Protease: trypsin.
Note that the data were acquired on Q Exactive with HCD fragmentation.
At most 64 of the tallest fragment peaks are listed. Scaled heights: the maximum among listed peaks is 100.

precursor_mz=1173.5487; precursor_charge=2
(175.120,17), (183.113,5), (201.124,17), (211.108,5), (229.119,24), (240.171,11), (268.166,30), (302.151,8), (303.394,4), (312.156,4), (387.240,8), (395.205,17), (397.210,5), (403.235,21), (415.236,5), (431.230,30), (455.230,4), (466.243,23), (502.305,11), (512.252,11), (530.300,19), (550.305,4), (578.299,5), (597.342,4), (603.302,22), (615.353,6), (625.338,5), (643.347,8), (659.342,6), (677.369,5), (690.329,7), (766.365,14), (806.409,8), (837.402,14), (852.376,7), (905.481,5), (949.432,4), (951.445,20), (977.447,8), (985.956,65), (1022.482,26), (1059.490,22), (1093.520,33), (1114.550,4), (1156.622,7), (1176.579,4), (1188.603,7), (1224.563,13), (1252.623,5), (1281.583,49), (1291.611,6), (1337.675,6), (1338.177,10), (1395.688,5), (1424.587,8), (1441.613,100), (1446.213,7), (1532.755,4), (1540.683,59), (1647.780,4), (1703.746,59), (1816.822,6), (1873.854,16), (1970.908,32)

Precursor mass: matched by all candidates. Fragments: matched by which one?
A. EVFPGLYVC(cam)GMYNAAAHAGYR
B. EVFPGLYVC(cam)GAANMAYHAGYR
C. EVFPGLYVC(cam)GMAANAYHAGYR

Candidate C, EVFPGLYVC(cam)GMAANAYHAGYR. In terms of matched b and y ions, the counts are 20 for A, 21 for B and 24 for C.

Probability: 99%
Interpreted peaks:
175.120 y1
395.205 y3
466.243 y4
603.302 y5
766.365 y6
837.402 y7
951.445 y8
1022.482 y9
1093.520 y10
1224.563 y11
1281.583 y12
1441.613 y13
1540.683 y14
1703.746 y15
852.376 y15^2+
1816.822 y16
1873.854 y17
1970.908 y18
985.956 y18^2+
1059.490 y19^2+
229.119 b2
643.347 b6
806.409 b7
905.481 b8
1424.587 y13-NH3
977.447 y18-NH3^2+
211.108 b2-H2O
455.230 b4-H2O
512.252 b5-H2O
625.338 b6-H2O
201.124 a2
615.353 a6
268.166 int PGL
302.151 int FPG
415.236 int FPGL
431.230 int PGLY
530.300 int PGLYV
690.329 int PGLYVC(cam)